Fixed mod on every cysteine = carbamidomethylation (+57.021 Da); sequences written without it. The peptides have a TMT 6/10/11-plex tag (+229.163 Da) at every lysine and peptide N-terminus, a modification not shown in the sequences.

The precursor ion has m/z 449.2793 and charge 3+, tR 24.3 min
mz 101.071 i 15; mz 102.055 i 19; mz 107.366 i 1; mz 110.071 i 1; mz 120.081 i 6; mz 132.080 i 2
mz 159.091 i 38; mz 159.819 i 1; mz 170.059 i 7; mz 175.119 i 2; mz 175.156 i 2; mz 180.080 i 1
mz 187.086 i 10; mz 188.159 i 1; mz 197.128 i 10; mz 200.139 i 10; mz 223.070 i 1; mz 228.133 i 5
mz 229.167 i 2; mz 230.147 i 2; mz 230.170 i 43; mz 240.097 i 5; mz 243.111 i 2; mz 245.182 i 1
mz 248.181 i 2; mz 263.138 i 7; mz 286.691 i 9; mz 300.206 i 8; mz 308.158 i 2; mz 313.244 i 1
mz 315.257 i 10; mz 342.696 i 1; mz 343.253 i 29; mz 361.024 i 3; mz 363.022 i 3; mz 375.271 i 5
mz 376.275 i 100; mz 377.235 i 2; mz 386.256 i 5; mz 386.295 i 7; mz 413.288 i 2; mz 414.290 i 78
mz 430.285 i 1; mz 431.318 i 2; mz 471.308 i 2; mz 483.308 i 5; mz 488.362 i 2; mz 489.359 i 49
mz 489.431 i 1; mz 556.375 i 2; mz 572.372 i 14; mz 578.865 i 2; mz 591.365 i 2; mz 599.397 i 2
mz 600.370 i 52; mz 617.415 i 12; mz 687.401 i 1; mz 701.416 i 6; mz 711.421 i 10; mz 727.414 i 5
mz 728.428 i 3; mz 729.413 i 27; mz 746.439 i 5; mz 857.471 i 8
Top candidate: LAWEQIK - 99%
From protein: Pyridine nucleotide-disulfide oxidoreductase (EKJ_26060, A0A3T1CL81); Residues: 112-118
Marked peaks: {"y1": 376.275, "y2": 489.359, "y2++": 245.182, "y3": 617.415, "b1": 343.253, "b2": 414.290, "b3": 600.370, "b4": 729.413, "b5": 857.471, "a1": 315.257, "a2": 386.295, "a3": 572.372, "a4": 701.416, "imm. Q": 101.071, "imm. E": 102.055, "imm. W": 159.091, "whole tag": 230.170}

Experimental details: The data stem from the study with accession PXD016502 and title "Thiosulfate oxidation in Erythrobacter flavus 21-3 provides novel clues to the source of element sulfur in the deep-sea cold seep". Taxon: Qipengyuania flava. Sample conditions: strain: 21-3; genome: CP032228; material: cells; genotype: wild type; medium: 2216E marine broth in artificial seawater. Proteolysis: trypsin. Peptides were fragmented with HCD and the spectra were recorded on Q Exactive Plus.